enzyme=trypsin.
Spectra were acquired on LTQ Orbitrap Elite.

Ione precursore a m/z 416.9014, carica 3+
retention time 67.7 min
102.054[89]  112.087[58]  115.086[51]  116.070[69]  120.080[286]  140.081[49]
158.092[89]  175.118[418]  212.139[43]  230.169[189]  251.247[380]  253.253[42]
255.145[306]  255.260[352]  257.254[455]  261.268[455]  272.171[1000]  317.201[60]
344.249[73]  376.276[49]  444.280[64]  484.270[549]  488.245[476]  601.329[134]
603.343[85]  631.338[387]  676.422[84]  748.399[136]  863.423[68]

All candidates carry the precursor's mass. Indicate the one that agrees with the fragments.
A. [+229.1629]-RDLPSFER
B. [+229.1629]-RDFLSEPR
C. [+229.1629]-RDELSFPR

B, sequence [+229.1629]-RDFLSEPR. Matching the b and y ions to the spectrum gives 3 for A, 6 for B and 4 for C.

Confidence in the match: high
Ion assignments:
y1: 175.118
y2: 272.171
y4: 488.245
y5: 601.329
y6: 748.399
y7: 863.423
y1-NH3: 158.092
y2-NH3: 255.145
b2-NH3: 484.270
b3-NH3: 631.338
immonium E: 102.054
immonium R-NH3: 112.087
immonium F: 120.080
tag ion: 230.169